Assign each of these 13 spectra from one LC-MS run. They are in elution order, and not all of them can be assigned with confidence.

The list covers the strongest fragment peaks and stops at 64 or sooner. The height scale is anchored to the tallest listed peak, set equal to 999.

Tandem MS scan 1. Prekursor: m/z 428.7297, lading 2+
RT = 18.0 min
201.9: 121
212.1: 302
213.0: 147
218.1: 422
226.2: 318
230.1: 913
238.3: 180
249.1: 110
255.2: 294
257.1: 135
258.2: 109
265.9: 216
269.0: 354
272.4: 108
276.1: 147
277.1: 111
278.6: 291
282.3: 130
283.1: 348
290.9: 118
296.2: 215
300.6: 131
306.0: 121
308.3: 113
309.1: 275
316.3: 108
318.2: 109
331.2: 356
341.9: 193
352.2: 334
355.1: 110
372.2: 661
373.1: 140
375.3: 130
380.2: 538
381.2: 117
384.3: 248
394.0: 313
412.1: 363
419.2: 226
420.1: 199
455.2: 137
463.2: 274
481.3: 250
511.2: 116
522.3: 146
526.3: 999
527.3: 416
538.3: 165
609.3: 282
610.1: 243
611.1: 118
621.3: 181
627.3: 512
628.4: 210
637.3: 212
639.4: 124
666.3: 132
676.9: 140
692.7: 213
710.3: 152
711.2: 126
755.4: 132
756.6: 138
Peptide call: TKTPGPGAQ
How sure: 99%
Precursor mass error: -0.2 ppm; Precursor neutral mass: 855.445 Da; Peptide ends: one end was not made by the enzyme
Matched peaks:
y2: 218.1
y4: 372.2
y6: 526.3
y7: 627.3
y8: 755.4
b2: 230.1
b3: 331.2
b7: 639.4
y3-H2O: 257.1
y7-H2O: 609.3
b2-H2O: 212.1
b7-H2O: 621.3
y4 isotope: 373.1
y6 isotope: 527.3
y7 isotope: 628.4

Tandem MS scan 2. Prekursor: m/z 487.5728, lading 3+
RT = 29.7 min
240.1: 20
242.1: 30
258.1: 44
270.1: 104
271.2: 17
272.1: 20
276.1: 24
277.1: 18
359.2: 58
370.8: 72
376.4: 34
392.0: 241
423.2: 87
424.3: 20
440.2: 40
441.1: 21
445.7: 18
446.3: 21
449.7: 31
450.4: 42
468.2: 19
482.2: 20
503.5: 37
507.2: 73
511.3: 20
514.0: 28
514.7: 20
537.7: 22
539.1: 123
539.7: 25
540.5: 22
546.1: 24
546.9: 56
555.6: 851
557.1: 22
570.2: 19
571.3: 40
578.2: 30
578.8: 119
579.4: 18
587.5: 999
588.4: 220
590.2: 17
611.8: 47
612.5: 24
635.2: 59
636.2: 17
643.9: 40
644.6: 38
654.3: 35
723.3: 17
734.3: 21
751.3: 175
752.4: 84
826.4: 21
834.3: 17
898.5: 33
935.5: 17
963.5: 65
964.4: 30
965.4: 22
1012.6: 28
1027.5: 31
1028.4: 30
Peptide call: SSIPADRVPDM[Oxidation]EK
How sure: 99%
Precursor mass error: -0.8 ppm; Precursor neutral mass: 1459.697 Da; Peptide ends: one end was not made by the enzyme
Matched peaks:
y2: 276.1
y3: 423.2
y5: 635.2
y6: 734.3
y9 2+: 539.1
y10 2+: 587.5
y10 3+: 392.0
y11 2+: 643.9
b6: 571.3
b8: 826.4
y2-H2O: 258.1
b3-H2O or y4 2+: 270.1
y3 isotope: 424.3
y5 isotope: 636.2

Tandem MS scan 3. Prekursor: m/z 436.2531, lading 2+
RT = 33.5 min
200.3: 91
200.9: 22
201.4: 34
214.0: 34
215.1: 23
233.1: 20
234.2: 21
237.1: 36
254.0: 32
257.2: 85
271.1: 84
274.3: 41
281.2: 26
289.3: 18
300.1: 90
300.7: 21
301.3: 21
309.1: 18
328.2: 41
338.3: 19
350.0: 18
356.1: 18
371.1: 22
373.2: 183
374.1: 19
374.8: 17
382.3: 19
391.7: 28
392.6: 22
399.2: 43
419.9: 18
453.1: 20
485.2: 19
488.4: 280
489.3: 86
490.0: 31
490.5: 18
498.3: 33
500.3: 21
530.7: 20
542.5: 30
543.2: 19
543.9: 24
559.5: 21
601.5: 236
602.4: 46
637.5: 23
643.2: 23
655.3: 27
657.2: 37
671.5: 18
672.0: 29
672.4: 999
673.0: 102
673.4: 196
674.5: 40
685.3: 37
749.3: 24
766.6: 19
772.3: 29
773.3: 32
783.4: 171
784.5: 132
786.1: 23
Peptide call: AQAIDVVR
How sure: 99%
Precursor mass error: -0.8 ppm; Precursor neutral mass: 870.492 Da; Peptide ends: one end was not made by the enzyme
Matched peaks:
y2: 274.3
y3: 373.2
y4: 488.4
y5: 601.5
y6: 672.4
b2: 200.3
b3: 271.1
y2-NH3: 257.2
y7-NH3: 783.4
b3-NH3: 254.0
y3 isotope: 374.1
y4 isotope: 489.3
y5 isotope: 602.4

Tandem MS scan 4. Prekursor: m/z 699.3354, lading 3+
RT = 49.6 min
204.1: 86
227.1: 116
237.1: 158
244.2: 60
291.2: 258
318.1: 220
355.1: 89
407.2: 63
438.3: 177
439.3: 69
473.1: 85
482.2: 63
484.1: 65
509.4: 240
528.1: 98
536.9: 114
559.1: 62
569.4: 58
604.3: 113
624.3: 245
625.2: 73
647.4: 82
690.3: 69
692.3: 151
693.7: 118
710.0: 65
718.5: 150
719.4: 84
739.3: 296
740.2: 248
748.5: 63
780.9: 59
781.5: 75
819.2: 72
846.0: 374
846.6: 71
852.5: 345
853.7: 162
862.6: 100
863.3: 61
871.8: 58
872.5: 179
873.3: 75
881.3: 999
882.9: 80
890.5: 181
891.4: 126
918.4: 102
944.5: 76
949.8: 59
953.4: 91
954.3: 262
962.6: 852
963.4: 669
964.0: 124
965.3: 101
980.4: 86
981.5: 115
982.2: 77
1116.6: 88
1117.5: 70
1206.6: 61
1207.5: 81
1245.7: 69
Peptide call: ATYAERPTPEQIDDAFSGK
How sure: 99%
Precursor mass error: -0.7 ppm; Precursor neutral mass: 2094.984 Da; Peptide ends: one end was not made by the enzyme
Matched peaks:
y3: 291.2
y4: 438.3
y5: 509.4
y6: 624.3
y7: 739.3
y8: 852.5
y9: 980.4
y11: 1206.6
y11 2+: 604.3
y14 2+: 780.9
y16 2+: 881.3
y17 2+: 962.6
b4: 407.2
b6: 692.3
b8: 890.5
b10: 1116.6
b3-H2O: 318.1
b8-H2O: 872.5
y2 or b4 2+: 204.1
y4 isotope: 439.3
y6 isotope: 625.2
y8 isotope: 853.7
b8-H2O isotope: 873.3
b8 isotope: 891.4
b10 isotope: 1117.5

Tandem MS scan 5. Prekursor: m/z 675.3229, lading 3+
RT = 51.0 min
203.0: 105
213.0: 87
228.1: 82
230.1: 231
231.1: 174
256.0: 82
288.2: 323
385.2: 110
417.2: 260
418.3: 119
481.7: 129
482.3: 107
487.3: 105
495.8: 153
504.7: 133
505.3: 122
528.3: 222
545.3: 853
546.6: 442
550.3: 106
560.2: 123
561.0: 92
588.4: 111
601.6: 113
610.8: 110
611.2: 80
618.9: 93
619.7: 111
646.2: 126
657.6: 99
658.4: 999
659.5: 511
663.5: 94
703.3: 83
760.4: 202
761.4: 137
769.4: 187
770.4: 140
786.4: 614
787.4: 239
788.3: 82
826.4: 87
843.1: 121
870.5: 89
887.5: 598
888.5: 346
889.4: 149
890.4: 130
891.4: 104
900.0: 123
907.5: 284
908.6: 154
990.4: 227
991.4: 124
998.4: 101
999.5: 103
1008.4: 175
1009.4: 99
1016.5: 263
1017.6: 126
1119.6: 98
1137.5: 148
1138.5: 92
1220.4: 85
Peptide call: N[Deamidated]GTEKDGGFTETQLQELR
How sure: 90%
Precursor mass error: -1.3 ppm; Precursor neutral mass: 2022.947 Da
Matched peaks:
y2: 288.2
y3: 417.2
y4: 545.3
y5: 658.4
y6: 786.4
y7: 887.5
y8: 1016.5
b6: 646.2
b7: 703.3
b8: 760.4
b9: 907.5
b10: 1008.4
b10 2+: 504.7
b11: 1137.5
b12 2+: 619.7
y4-NH3: 528.3
y7-NH3: 870.5
y8-NH3: 999.5
b4-H2O: 385.2
b10-H2O: 990.4
b10-H2O 2+: 495.8
b11-H2O 2+: 560.2
b12-H2O 2+: 610.8
y5 isotope: 659.5
y6 isotope: 787.4
y7 isotope: 888.5
b9 isotope: 908.6
b10-H2O isotope: 991.4
b10 isotope: 1009.4
y8 isotope: 1017.6
b11 isotope: 1138.5

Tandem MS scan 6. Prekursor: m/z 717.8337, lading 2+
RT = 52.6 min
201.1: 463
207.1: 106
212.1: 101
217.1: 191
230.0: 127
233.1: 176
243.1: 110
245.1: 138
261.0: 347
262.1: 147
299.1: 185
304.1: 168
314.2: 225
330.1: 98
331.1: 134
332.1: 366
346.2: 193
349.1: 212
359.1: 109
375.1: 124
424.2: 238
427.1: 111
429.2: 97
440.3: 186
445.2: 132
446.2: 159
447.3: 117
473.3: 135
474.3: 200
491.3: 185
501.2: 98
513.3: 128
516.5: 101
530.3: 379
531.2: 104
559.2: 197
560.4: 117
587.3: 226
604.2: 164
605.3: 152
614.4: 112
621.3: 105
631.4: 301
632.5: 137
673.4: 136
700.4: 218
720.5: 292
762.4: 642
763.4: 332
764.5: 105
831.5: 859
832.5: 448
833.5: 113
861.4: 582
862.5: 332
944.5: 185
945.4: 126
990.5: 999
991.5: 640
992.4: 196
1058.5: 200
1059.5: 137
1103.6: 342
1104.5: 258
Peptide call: EAMIEVMTPEER
How sure: 99%
Precursor mass error: -0.1 ppm; Precursor neutral mass: 1433.653 Da; Peptide ends: one end was not made by the enzyme
Matched peaks:
y4: 530.3
y5: 631.4
y6: 762.4
y7: 861.4
y8: 990.5
y9: 1103.6
b2: 201.1
b3: 332.1
b4: 445.2
b6: 673.4
y4-NH3: 513.3
b3-H2O: 314.2
y2 or a3: 304.1
y4 isotope: 531.2
y5 isotope: 632.5
y6 isotope: 763.4
y7 isotope: 862.5
y8 isotope: 991.5
y9 isotope: 1104.5

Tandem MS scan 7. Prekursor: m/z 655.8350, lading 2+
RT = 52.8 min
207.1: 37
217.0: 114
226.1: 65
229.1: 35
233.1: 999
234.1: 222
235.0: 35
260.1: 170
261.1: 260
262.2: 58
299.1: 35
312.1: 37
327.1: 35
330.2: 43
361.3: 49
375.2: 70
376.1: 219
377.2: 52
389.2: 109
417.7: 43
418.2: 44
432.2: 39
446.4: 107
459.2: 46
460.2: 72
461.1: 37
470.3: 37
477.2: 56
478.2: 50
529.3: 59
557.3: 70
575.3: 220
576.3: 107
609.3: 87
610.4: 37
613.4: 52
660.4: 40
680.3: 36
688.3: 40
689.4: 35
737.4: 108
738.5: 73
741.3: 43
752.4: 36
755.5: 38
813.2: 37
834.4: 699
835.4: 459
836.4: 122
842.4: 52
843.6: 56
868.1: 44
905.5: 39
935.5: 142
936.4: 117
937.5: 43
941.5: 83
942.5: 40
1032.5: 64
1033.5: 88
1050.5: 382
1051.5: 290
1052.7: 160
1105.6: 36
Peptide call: FIDTPGAYADLK
How sure: 99%
Precursor mass error: +0.0 ppm; Precursor neutral mass: 1309.655 Da; Peptide ends: one end was not made by the enzyme
Matched peaks:
y2: 260.1
y3: 375.2
y4: 446.4
y5: 609.3
y6: 680.3
y7: 737.4
y8: 834.4
y8 2+: 417.7
y9: 935.5
y10: 1050.5
b2: 261.1
b3: 376.1
b4: 477.2
b9: 936.4
b10: 1051.5
y10-H2O: 1032.5
b4-H2O: 459.2
a2: 233.1
b10-H2O or y10-NH3: 1033.5
b3 isotope: 377.2
y5 isotope: 610.4
y8 isotope: 835.4
b9 isotope: 937.5

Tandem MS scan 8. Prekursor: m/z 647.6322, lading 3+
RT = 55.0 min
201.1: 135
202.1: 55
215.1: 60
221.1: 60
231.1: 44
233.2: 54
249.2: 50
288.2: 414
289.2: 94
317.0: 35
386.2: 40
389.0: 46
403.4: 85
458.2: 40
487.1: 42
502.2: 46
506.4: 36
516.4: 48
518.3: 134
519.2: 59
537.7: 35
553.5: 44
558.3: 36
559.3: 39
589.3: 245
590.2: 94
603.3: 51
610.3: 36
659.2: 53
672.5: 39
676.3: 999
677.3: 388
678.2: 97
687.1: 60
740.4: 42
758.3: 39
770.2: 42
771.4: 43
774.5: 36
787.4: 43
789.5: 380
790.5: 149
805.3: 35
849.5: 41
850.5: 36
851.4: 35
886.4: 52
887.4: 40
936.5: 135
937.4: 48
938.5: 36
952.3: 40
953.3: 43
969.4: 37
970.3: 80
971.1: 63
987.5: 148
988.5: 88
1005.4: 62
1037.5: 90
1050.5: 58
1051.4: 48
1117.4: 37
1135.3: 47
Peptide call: SISNNSDGETFISADDLR
How sure: 99%
Precursor mass error: -0.6 ppm; Precursor neutral mass: 1939.875 Da; Peptide ends: one end was not made by the enzyme
Matched peaks:
y3: 403.4
y4: 518.3
y5: 589.3
y6: 676.3
y7: 789.5
y8: 936.5
y9: 1037.5
b2: 201.1
b6: 603.3
b10: 1005.4
y7-H2O: 771.4
b8-NH3: 758.3
b10-H2O: 987.5
y2 or b3: 288.2
y5 isotope: 590.2
y6 isotope: 677.3
y7 isotope: 790.5
y8 isotope: 937.4
b10-H2O isotope: 988.5

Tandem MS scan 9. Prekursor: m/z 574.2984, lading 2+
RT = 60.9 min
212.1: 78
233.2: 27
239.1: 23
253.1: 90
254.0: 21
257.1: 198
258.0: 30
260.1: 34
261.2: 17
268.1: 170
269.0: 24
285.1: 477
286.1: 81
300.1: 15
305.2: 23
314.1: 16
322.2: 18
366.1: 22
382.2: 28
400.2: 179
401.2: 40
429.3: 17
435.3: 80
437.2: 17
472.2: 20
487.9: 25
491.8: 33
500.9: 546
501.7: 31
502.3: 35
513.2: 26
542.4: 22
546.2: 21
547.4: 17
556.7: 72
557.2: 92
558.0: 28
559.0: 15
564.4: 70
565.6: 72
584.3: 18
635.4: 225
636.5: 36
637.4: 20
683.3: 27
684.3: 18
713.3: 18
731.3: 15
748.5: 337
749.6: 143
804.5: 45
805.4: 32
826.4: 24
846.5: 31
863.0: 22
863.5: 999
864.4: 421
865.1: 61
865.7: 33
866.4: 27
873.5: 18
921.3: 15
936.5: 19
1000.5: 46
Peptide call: FHDLAELFR
How sure: 99%
Precursor mass error: +0.0 ppm; Precursor neutral mass: 1146.582 Da; Peptide ends: one end was not made by the enzyme
Matched peaks:
y2: 322.2
y3: 435.3
y4: 564.4
y5: 635.4
y6: 748.5
y7: 863.5
y8: 1000.5
y8 2+: 500.9
b2: 285.1
b3: 400.2
b4: 513.2
b5: 584.3
b6: 713.3
b7: 826.4
y2-NH3: 305.2
y4-H2O: 546.2
y7-NH3: 846.5
b3-H2O: 382.2
a2: 257.1
b3 isotope: 401.2
y5 isotope: 636.5
y6 isotope: 749.6
y7 isotope: 864.4

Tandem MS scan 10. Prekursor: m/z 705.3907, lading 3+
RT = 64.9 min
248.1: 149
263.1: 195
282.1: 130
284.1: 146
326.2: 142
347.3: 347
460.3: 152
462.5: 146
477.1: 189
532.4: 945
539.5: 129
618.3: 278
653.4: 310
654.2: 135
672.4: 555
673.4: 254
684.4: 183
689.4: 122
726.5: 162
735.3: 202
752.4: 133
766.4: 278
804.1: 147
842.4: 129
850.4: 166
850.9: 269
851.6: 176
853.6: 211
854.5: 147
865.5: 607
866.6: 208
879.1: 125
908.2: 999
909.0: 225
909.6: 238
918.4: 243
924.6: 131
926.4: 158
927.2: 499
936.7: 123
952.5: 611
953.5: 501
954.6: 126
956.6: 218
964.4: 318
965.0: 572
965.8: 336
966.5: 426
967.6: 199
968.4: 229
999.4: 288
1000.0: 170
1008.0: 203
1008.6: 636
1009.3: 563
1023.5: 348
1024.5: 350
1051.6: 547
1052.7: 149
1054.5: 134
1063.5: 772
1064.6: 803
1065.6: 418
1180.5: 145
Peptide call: VSLN[Deamidated]GRPLNVPTSGNFLSIK
How sure: 60%
Competing matches: VSLNGRPLN[Deamidated]VPTSGNFLSIK (30%)
The fragments leave the site open.
Precursor neutral mass: 2113.150 Da
Matched peaks (top candidate):
y3: 347.3
y4: 460.3
y8: 865.5
y9: 966.5
y10: 1063.5
y10 2+: 532.4
y16 2+: 850.9
y17 2+: 908.2
y18 2+: 965.0
y19 2+: 1008.0
y19 3+: 672.4
b9: 952.5
b10: 1051.6
b3-H2O: 282.1
a9: 924.6
y8 isotope: 866.6
y9 isotope: 967.6
b10 isotope: 1052.7

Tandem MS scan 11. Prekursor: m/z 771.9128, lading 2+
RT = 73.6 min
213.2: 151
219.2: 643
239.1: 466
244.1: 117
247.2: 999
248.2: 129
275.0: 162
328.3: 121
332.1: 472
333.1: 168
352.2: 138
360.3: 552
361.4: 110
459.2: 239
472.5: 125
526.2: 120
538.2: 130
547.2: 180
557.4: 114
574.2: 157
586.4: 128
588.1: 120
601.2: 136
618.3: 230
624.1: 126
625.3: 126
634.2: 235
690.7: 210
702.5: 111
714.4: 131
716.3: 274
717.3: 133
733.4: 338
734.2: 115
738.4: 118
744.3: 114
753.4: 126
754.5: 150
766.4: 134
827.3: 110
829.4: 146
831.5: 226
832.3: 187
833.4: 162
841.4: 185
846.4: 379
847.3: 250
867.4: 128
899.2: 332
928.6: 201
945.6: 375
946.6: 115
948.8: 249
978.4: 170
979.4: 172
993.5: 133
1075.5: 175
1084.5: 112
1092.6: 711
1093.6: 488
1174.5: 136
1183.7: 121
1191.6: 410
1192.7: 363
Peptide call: VFLVDKEFNVIGY
How sure: 99%
Precursor mass error: -1.3 ppm; Precursor neutral mass: 1541.811 Da; Peptide ends: one end was not made by the enzyme
Matched peaks:
y2: 239.1
y3: 352.2
y7: 841.4
y9: 1084.5
y10: 1183.7
b2: 247.2
b3: 360.3
b4: 459.2
b5: 574.2
b6: 702.5
b7: 831.5
b8: 978.4
b9: 1092.6
b10: 1191.6
b9-NH3: 1075.5
b10-NH3: 1174.5
a2: 219.2
a3: 332.1
b3 isotope: 361.4
b9 isotope: 1093.6
b10 isotope: 1192.7

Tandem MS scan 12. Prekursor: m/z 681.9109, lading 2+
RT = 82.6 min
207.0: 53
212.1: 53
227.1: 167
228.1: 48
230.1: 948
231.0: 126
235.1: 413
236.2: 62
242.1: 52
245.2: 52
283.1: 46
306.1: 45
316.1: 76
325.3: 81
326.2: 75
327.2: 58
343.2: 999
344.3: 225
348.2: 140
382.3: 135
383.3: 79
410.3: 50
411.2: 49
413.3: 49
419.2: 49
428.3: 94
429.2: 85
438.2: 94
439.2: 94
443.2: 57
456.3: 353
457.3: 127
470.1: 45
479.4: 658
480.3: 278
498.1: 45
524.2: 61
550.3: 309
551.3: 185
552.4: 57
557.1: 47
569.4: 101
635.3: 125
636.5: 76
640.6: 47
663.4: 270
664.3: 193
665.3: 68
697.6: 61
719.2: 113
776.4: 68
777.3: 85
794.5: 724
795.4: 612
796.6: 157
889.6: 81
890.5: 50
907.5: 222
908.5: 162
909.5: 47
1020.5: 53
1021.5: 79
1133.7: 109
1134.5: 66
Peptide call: TQLLIPFAPHIL
How sure: 99%
Precursor mass error: +0.1 ppm; Precursor neutral mass: 1361.807 Da; Peptide ends: one end was not made by the enzyme
Matched peaks:
y2: 245.2
y3: 382.3
y4: 479.4
y5: 550.3
y6: 697.6
y7: 794.5
y8: 907.5
y9: 1020.5
y10: 1133.7
b2: 230.1
b3: 343.2
b4: 456.3
b5: 569.4
y2-H2O: 227.1
y8-H2O: 889.6
b2-H2O: 212.1
b3-H2O: 325.3
b4-H2O: 438.2
a4: 428.3
b4 isotope: 457.3
y4 isotope: 480.3
y8-H2O isotope: 890.5
y8 isotope: 908.5
y10 isotope: 1134.5

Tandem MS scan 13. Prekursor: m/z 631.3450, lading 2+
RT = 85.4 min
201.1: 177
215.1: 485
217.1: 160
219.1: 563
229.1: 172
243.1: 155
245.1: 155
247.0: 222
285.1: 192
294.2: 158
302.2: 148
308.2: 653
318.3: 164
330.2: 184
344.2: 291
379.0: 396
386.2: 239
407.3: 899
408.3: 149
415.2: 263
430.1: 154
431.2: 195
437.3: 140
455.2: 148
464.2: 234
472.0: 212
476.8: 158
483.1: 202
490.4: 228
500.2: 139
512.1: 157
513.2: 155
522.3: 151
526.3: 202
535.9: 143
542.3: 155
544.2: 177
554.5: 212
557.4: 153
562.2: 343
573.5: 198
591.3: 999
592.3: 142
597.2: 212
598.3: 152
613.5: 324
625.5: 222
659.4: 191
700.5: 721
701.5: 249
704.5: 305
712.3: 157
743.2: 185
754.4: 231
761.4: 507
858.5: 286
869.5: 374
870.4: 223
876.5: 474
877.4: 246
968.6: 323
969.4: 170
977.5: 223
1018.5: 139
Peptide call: TIEAFPPIVFAG
How sure: 60%
Precursor neutral mass: 1260.675 Da
Matched peaks:
y3: 294.2
y7: 700.5
b2: 215.1
b3: 344.2
b4: 415.2
b5: 562.2
b6: 659.4
b8: 869.5
b9: 968.6
b5-H2O: 544.2
y7 isotope: 701.5
b8 isotope: 870.4
b9 isotope: 969.4

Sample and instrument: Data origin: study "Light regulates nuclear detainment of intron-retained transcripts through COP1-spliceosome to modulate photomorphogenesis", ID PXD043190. The sample was taken from Arabidopsis thaliana. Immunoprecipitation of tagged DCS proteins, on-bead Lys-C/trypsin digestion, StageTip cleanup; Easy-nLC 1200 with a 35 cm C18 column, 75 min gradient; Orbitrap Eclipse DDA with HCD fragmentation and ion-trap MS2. Sample details: genotype: DCS5 overexpression (YFP tag); treatment: immunoprecipitation bait DCS5 (YFP tag). Protein digestion was performed with trypsin. The method of fragmentation was HCD. The fragment scans are low resolution (about ±0.5 m/z).